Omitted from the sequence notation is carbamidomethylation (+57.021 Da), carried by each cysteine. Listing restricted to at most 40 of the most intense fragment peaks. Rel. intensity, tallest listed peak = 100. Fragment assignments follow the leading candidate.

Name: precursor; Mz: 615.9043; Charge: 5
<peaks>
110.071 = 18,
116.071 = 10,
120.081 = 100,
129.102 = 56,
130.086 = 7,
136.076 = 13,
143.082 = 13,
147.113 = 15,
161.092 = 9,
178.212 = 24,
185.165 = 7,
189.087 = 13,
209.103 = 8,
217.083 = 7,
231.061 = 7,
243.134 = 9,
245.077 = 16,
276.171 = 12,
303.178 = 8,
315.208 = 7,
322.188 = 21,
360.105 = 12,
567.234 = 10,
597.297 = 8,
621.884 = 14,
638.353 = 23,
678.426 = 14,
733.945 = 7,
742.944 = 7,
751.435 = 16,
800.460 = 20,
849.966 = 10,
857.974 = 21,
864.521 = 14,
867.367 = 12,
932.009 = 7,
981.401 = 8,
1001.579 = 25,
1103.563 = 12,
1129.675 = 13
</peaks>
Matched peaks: none
Call: no peptide assigned

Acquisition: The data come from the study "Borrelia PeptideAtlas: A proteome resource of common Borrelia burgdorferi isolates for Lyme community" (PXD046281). This sample is of Borreliella burgdorferi origin. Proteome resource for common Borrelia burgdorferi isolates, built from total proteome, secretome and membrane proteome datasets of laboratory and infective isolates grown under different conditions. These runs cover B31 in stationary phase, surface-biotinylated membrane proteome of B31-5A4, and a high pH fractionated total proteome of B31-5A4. The sample: run type: fraction series; strain: B31-5A4; extract: total proteome, high pH reversed-phase fractionation; fraction: fraction 5.